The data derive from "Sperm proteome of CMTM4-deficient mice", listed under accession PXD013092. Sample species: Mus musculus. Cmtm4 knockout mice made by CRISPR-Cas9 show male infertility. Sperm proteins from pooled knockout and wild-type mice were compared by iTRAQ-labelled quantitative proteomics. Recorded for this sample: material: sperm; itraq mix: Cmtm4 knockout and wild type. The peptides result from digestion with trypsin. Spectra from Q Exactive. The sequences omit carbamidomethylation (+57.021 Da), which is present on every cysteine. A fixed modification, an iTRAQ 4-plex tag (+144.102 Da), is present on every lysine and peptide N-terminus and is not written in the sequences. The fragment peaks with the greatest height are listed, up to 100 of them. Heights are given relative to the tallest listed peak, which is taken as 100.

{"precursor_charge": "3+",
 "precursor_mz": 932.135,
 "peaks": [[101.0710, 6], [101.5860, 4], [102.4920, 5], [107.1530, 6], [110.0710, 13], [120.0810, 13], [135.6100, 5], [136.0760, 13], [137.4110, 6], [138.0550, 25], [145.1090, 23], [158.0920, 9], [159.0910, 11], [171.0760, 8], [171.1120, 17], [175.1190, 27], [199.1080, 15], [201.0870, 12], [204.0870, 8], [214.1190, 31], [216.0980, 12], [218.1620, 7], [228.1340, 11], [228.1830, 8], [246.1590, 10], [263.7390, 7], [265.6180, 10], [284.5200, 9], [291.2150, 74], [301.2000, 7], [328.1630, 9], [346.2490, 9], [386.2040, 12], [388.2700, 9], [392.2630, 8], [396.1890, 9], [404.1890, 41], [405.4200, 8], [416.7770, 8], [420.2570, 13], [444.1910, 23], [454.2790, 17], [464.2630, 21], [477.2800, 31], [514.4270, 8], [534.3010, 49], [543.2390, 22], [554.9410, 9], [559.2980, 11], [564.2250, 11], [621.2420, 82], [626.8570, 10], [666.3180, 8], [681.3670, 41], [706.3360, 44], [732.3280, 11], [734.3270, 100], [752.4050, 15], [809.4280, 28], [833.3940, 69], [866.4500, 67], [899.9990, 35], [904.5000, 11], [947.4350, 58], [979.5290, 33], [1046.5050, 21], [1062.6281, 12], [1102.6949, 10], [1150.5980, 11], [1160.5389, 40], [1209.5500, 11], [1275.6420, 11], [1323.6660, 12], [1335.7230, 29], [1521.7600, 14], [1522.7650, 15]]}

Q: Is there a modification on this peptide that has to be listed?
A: No modification to report.

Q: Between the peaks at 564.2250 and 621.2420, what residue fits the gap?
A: The residue matching the gap of 57.0170 is glycine (G), residue mass 57.0215.

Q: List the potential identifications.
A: GSDCGIVNVNIPTSGAEIGGAFGGEK
Certainty: 99%

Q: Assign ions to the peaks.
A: 291.2150 y1 | 420.2570 y2 | 477.2800 y3 | 534.3010 y4 | 681.3670 y5 | 752.4050 y6 | 809.4280 y7 | 866.4500 y8 | 979.5290 y9 | 1323.6660 y13 | 1521.7600 y15 | 404.1890 b3 | 564.2250 b4 | 621.2420 b5 | 734.3270 b6 | 833.3940 b7 | 947.4350 b8 | 1046.5050 b9 | 1160.5389 b10 | 171.1120 GI internal | 199.1080 PT internal | 201.0870 AE internal | 214.1190 VN internal | 216.0980 SGA internal | 228.1340 NI internal | 328.1630 NVN internal | 543.2390 PTSGAE internal | 120.0810 imm. F | 145.1090 whole tag | 1522.7650 y15 13C

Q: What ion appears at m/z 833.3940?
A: m/z 833.3940 is identified as b7, representing the first 7 residues (GSDCGIV), charge 1+.